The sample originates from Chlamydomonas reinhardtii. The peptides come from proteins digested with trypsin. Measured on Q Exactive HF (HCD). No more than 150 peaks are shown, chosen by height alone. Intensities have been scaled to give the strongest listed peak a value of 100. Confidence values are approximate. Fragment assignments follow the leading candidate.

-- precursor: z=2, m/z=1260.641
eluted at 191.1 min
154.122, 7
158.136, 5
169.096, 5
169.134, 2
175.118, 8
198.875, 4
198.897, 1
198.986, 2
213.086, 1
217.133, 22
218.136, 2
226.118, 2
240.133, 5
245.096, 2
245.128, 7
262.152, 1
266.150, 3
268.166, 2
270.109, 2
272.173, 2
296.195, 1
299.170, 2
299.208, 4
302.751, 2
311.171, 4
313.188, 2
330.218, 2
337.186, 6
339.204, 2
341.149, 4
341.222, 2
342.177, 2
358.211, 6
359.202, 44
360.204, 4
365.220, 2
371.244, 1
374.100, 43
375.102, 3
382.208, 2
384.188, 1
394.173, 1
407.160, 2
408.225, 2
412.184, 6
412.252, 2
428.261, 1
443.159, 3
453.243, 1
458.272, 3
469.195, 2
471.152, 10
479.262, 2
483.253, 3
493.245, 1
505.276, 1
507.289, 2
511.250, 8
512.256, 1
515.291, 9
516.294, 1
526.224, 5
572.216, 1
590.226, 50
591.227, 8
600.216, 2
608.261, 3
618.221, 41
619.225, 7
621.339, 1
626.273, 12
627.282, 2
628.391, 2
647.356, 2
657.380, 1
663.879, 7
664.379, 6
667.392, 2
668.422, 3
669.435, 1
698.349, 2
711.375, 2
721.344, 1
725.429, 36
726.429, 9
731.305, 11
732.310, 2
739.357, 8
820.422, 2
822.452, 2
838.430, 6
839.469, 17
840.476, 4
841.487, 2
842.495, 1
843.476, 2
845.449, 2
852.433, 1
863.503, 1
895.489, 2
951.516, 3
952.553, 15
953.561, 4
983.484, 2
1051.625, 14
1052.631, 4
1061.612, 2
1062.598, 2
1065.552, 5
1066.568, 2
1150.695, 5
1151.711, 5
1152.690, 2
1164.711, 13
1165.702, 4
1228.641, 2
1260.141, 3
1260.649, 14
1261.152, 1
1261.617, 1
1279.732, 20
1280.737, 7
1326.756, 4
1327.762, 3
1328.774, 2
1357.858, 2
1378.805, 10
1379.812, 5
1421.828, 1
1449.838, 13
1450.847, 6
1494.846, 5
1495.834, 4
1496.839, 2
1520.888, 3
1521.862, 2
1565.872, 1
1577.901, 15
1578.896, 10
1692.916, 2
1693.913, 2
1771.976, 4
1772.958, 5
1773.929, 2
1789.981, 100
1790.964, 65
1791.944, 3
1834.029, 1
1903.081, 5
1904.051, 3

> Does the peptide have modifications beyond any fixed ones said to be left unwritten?
Yes. Reportable: cyclisation to pyroglutamate on the N-terminus and oxidation on M3.

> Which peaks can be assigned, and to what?
175.118 -> y1 +R | 262.152 -> y2 +S | 359.202 -> y3 +P | 458.272 -> y4 +V | 515.291 -> y5 +G | 725.429 -> y7 +PL | 839.469 -> y8 +N | 952.553 -> y9 +L | 1051.625 -> y10 +V | 1164.711 -> y11 +I | 1279.732 -> y12 +D | 1378.805 -> y13 +V | 1449.838 -> y14 +A | 1520.888 -> y15 +A | 1577.901 -> y16 +G | 1692.916 -> y17 +D | 1789.981 -> y18 +P | 895.489 -> y18++ | 1903.081 -> y19 +L | 374.100 -> b3 +[-17.0265]-QDM[+15.9949] | 471.152 -> b4 +P | 618.221 -> b5 +F | 731.305 -> b6 +L | 342.177 -> y3-NH3 | 822.452 -> y8-NH3 | 1771.976 -> y18-H2O | 1772.958 -> y18-NH3 | 600.216 -> b5-H2O | 443.159 -> a4 | 590.226 -> a5 | 1228.641 -> precursor-CH4SO++ | 213.086 -> internal-PD | 217.133 -> internal-PF-CO | 245.096 -> internal-M[+15.9949]P | 245.128 -> internal-PF | 268.166 -> internal-PLG | 270.109 -> internal-PDG | 299.170 -> internal-GAAV | 358.211 -> internal-PFL | 382.208 -> internal-NPLG | 412.184 -> internal-PDGAA | 511.250 -> internal-PDGAAV | 218.136 -> internal-PF-CO iso1 | 360.204 -> y3 iso1 | 375.102 -> b3 iso1 | 512.256 -> internal-PDGAAV iso1 | 516.294 -> y5 iso1 | 591.227 -> a5 iso1 | 619.225 -> b5 iso1 | 726.429 -> y7 iso1 | 732.310 -> b6 iso1 | 840.476 -> y8 iso1 | 953.561 -> y9 iso1 | 1052.631 -> y10 iso1 | 1280.737 -> y12 iso1 | 1379.812 -> y13 iso1 | 1450.847 -> y14 iso1 | 1578.896 -> y16 iso1 | 1693.913 -> y17 iso1

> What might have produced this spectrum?
[-17.0265]-QDM[+15.9949]PFLPDGAAVDIVLNPLGVPSR
Probability correct: 99%

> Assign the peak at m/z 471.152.
m/z 471.152 is due to b4, that is, the first 4 residues (QDMP), charge 1+.

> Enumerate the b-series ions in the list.
b3, b4, b5 and b6.

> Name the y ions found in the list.
y1, y2, y3, y4, y5, y7, y8, y9, y10, y11, y12, y13, y14, y15, y16, y17, y18 and y19.